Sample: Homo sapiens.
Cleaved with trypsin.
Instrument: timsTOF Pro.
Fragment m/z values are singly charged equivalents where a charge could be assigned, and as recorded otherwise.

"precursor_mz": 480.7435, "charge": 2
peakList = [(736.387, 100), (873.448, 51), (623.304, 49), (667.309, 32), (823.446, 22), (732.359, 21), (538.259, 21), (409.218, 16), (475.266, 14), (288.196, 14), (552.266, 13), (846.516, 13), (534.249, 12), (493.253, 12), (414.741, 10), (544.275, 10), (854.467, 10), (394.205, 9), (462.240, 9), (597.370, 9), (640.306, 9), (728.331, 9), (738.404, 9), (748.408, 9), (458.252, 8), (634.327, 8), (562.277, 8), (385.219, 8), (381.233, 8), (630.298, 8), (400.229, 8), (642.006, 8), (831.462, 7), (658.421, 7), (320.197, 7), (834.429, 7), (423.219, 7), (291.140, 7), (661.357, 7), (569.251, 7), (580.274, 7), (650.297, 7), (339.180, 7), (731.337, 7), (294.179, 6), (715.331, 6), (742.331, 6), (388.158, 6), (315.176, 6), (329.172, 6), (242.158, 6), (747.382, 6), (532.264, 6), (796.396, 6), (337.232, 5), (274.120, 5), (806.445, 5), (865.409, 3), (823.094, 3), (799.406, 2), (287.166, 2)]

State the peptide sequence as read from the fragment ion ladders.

Converting the precursor at m/z 480.7435 (2+) to neutral mass gives 959.472 Da.

y ladder as read from the C-terminus, with water plus a proton (19.018) as the base:
y2 294.179: +275.161 = a gap that fits F + K (order open)
y3 423.219: +129.040 = E
y4 552.266: +129.047 = E
y5 623.304: +71.038 = A
y6 736.387: +113.083 = L/I
y7 873.448: +137.061 = H
Subtracting the last y ion from MH+: 87.03 = S

The b ions, taken from the N-terminus, build up from a proton (1.007):
b ion 409.218: +408.211 = residues not identified by this step
b ion 538.259: +129.041 = E
b ion 667.309: +129.050 = E
How far from the last b ion to MH+ minus water? 275.16 = a gap that fits F + K (order open)

Result: SHLAEE<gap 275.161>, incomplete where a mass is shown. Leu and Ile weigh the same, so both are written L.

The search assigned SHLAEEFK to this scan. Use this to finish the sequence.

FK accounts for the 275.161 gap (calc. 275.163).
Calculated mass 959.471 Da; observed 959.472 Da.

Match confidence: 99%
Peak identities: 294.179 -> y2+; 423.219 -> y3+; 552.266 -> y4+; 623.304 -> y5+; 736.387 -> y6+; 873.448 -> y7+; 409.218 -> b4+; 538.259 -> b5+; 667.309 -> b6+; 534.249 -> y4-H2O+